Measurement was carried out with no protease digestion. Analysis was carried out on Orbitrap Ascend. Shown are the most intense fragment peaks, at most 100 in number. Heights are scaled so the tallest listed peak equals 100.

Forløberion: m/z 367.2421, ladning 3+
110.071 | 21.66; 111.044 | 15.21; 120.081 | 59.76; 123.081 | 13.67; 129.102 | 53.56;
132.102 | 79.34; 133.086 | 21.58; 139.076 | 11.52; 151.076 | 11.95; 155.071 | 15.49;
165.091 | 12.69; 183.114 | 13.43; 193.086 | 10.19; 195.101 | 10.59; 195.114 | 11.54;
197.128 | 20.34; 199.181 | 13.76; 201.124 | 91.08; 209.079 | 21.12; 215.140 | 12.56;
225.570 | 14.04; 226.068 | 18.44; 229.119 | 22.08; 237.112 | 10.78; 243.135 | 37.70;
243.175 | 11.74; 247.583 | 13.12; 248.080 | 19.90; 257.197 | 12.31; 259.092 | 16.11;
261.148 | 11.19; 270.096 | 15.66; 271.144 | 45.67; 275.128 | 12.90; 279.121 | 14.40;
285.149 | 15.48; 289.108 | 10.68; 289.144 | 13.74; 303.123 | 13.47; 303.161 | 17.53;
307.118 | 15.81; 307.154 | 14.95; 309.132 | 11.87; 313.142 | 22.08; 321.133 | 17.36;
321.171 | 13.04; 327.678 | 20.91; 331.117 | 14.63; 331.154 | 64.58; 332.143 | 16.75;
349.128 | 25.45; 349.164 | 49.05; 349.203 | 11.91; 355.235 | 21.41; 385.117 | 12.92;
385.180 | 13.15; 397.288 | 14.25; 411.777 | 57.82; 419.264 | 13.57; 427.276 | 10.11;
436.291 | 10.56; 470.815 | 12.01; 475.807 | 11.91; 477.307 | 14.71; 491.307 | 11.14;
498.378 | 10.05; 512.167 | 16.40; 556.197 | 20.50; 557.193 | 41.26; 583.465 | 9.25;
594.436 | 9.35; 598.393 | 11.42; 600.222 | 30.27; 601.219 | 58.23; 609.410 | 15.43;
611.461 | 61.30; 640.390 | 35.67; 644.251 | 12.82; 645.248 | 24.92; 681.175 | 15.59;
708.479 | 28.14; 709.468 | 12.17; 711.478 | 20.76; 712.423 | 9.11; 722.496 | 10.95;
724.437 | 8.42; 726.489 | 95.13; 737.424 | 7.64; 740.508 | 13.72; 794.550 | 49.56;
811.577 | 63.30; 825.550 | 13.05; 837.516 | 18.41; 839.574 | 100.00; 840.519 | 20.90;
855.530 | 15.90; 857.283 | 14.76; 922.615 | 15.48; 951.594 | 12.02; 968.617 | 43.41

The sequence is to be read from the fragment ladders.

The precursor sits at m/z 367.2421 with charge 3+, so the neutral mass is 1098.704 Da.

The b ions, taken from the N-terminus, build up from a proton (1.007):
b2 257.197: +256.190 = tentatively K + K
b4 498.378: +241.181 = perhaps K + L/I (order unknown)
b5 611.461: +113.083 = L/I
b6 726.489: +115.028 = D
b7 839.574: +113.085 = L/I
b8 968.617: +129.043 = E
The last b ion falls 113.08 short of MH+ minus water, which corresponds to L/I

Partial sequence: [256.190][241.181]LDLEL. Each L may be isoleucine.

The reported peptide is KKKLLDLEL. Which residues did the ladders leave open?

KK accounts for the 256.190 gap (calc. 256.190).
KL accounts for the 241.181 gap (calc. 241.179).
Peptide mass: 1098.701 Da (calculated).

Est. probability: 0.99
Annotated peaks: 132.102 is y1 +L, 261.148 is y2 +E, 257.197 is b2 +KK, 129.102 is b2(2+), 498.378 is b4 +KL, 611.461 is b5 +L, 726.489 is b6 +D, 839.574 is b7 +L, 968.617 is b8 +E, 243.135 is y2-H2O, 477.307 is y8-H2O(2+), 594.436 is b5-NH3, 708.479 is b6-H2O, 709.468 is b6-NH3, 355.235 is b6-NH3(2+), 411.777 is b7-NH3(2+), 951.594 is b8-NH3, 475.807 is b8-H2O(2+), 583.465 is a5, 811.577 is a7